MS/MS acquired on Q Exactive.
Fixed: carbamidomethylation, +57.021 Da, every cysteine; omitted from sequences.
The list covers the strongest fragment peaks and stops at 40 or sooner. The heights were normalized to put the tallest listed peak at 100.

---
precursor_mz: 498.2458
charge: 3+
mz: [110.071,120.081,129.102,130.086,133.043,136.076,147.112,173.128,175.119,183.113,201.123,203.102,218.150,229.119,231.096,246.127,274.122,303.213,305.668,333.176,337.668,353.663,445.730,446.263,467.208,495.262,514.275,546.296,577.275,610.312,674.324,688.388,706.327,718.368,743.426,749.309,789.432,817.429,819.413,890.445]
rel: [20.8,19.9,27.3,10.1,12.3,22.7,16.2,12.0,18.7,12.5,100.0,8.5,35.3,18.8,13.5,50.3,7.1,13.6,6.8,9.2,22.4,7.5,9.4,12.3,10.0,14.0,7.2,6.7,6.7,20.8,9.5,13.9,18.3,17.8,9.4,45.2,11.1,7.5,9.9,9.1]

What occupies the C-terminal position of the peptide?
Arginine, R.

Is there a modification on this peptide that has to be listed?
Negative.

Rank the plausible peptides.
CLTEVALCQDKR, 99%

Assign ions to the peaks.
- a1, 133.04
- y1, 175.12
- a2, 246.13
- b2, 274.12
- y2, 303.21
- y5++, 353.66
- y7++, 445.73
- y8++, 495.26
- y4, 546.30
- y10++, 610.31
- b6, 674.32
- y5, 706.33
- y6, 819.41
- y7, 890.45

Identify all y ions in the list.
y1, y2, y4, y5, y6, y7, y8 and y10.

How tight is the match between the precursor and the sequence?
Referenced to the computed m/z of 498.2464, the error is -1.2 ppm.

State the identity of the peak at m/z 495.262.
Peak at m/z 495.262, assigned y8++: the last 8 residues (VALCQDKR), charge 2+.

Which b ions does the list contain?
b2 and b6.